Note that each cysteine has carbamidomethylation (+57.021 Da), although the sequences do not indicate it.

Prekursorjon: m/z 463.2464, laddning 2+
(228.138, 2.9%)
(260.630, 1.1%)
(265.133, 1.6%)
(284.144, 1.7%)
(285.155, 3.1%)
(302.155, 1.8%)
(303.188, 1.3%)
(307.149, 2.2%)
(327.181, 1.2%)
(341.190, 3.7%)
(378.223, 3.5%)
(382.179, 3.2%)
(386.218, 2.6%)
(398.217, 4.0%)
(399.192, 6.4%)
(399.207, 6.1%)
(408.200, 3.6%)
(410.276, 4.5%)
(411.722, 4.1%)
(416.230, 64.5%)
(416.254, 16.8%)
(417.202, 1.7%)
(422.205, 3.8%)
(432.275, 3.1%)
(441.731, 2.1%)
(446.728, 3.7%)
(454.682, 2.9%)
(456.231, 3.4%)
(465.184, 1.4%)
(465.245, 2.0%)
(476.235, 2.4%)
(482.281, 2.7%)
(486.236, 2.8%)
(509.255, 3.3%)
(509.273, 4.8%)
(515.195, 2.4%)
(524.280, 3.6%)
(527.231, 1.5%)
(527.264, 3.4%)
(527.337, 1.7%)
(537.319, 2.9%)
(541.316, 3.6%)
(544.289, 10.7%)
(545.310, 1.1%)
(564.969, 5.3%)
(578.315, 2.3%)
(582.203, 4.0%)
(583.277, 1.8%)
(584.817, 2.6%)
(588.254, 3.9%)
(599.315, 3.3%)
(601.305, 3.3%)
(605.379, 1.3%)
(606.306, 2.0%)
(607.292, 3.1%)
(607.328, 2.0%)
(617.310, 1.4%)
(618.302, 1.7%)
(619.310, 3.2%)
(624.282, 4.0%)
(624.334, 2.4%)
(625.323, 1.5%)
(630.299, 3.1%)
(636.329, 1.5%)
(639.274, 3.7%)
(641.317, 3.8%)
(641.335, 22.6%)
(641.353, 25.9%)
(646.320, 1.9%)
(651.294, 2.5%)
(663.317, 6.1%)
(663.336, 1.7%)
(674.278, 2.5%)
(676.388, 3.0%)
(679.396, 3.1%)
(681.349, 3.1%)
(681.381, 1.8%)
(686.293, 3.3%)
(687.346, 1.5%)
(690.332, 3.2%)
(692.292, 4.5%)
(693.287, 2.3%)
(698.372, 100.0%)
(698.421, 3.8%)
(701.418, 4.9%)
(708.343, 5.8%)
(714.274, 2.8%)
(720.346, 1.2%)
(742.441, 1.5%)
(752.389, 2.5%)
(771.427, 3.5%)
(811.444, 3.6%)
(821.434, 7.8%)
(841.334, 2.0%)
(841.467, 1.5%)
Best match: NLGPQPGSR - 99%
Formula: C38H64N14O13; Error: +0.6 ppm; Backbone bonds with an ion: 6 of 8; Protein: Large ribosomal subunit protein uL15c (RPL15, P25873); Location: 85-93; Taxon: Arabidopsis thaliana; Observed mass: 924.478 Da; Order not fixed by the main ion series: G7-R9
Explained peaks: y4 = 416.230, y5 = 544.289, y6 = 641.335, y7 = 698.372, y8 = 811.444, b2 = 228.138, b3 = 285.155, b6 = 607.328, y3-NH3 = 302.155, y4-H2O = 398.217, y4-NH3 = 399.192, y5-NH3 = 527.264, y7-NH3 = 681.349, b7-H2O = 646.320

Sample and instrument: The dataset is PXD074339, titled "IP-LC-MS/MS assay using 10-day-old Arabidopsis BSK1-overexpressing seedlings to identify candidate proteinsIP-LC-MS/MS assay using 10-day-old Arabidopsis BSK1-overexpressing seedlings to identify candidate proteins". The origin of the sample is Arabidopsis thaliana. Sample details: material: seedlings; time: 10 days; extract: anti-GFP immunoprecipitation. The peptides come from proteins digested with trypsin. Acquired on timsTOF Pro with CID.